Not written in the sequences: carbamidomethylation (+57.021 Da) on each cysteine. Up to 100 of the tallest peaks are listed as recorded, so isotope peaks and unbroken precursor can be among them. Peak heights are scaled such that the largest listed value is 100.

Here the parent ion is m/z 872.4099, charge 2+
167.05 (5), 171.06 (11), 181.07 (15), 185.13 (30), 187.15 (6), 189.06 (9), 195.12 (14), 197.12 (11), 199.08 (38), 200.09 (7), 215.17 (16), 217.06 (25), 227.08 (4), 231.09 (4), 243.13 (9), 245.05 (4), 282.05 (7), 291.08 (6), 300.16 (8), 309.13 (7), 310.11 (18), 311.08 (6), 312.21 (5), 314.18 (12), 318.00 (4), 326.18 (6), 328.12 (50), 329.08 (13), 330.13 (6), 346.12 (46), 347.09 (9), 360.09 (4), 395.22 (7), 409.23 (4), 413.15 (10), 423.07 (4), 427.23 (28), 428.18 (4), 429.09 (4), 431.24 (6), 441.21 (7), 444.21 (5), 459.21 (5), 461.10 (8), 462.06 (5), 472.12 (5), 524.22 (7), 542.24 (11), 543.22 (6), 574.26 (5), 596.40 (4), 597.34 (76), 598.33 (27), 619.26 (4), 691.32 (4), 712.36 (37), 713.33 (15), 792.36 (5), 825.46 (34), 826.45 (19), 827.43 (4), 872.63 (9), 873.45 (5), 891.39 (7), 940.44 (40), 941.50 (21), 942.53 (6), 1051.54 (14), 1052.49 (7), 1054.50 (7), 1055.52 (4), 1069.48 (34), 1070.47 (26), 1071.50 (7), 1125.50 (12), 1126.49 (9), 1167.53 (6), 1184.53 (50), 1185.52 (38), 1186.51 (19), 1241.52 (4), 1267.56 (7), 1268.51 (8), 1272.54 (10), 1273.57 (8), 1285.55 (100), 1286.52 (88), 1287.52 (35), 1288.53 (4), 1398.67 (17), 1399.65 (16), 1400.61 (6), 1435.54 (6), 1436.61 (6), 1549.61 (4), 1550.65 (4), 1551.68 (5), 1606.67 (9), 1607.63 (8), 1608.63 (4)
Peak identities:
* 185.13 = y1 +R[Label:13C(6)15N(4)]
* 314.18 = y2 +E
* 427.23 = y3 +L
* 597.34 = y5 +GI
* 712.36 = y6 +D
* 825.46 = y7 +I
* 413.15 = y7++
* 940.44 = y8 +D
* 1069.48 = y9 +E
* 1184.53 = y10 +D
* 1285.55 = y11 +T
* 1398.67 = y12 +I
* 217.06 = b2 +ES
* 346.12 = b3 +E
* 459.21 = b4 +I
* 167.05 = y1-H2O
* 409.23 = y3-H2O
* 1051.54 = y9-H2O
* 1167.53 = y10-NH3
* 1267.56 = y11-H2O
* 1268.51 = y11-NH3
* 199.08 = b2-H2O
* 328.12 = b3-H2O
* 441.21 = b4-H2O
* 542.24 = b5-H2O
* 189.06 = a2
* 431.24 = a4
* 891.39 = a8
* 428.18 = y3 isotope
* 598.33 = y5 isotope
* 713.33 = y6 isotope
* 826.45 = y7 isotope
* 941.50 = y8 isotope
* 1070.47 = y9 isotope
* 1185.52 = y10 isotope
* 1286.52 = y11 isotope
* 1399.65 = y12 isotope
Candidate sequences:
#1 ESEITDEDIDGILER[Label:13C(6)15N(4)] 99%
Molecular formula: C65[13C]6H116N14[15N]4O32
Intensity explained: 67%
Species: Homo sapiens
Observed mass: 1742.805 Da
Order taken from the database: E1-S2, G11-I12

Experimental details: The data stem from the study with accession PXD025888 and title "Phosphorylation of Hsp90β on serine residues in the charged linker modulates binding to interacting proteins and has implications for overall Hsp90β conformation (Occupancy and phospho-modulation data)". Organism(s): Homo sapiens. Instrument = Orbitrap Fusion. Fragments were measured at unit resolution, so match them within 0.5 m/z.